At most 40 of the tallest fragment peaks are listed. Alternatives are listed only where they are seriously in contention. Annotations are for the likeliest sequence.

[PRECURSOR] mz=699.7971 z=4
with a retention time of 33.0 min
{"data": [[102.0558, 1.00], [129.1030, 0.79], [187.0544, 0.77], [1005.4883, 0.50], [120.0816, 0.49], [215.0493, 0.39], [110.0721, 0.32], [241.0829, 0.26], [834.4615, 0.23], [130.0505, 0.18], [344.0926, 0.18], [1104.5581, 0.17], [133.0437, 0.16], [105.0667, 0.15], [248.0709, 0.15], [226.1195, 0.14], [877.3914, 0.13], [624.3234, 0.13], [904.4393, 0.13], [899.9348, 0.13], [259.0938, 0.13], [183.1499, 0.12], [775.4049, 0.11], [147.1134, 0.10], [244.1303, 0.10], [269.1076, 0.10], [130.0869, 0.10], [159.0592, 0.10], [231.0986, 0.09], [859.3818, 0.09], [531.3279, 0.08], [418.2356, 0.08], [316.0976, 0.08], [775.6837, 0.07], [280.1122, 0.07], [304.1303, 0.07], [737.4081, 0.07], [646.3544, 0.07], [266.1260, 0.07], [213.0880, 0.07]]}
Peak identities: {"y1": 147.11, "y4": 531.33, "y5": 646.35, "y6": 775.40, "y7": 904.44, "y8": 1005.49, "y9": 1104.56, "y15²⁺": 899.93, "b2": 215.05, "b3": 344.09, "y1-H2O": 129.10, "y1-NH3": 130.09, "y2-H2O": 244.13, "a2": 187.05, "a3": 316.10, "TE-H2O internal": 213.09, "TE internal": 231.10, "EE-H2O internal": 241.08, "SC[Carbamidomethyl] internal": 248.07, "EE internal": 259.09, "HQ internal": 266.13, "MH internal": 269.11, "E immonium": 102.06, "H immonium": 110.07, "F immonium": 120.08, "C(cam) immonium": 133.04}
Top candidate: C[Pyro-carbamidomethyl]AEESC[Carbamidomethyl]FMHQADDKVTEEDRLDK
Match confidence: low
Measured neutral mass: 2795.159 Da

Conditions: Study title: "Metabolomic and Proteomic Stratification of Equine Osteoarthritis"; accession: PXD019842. The material is from Equus caballus. Recorded for this sample: material: synovial fluid; extract: native (no depletion). Protease: trypsin. Run on Q Exactive.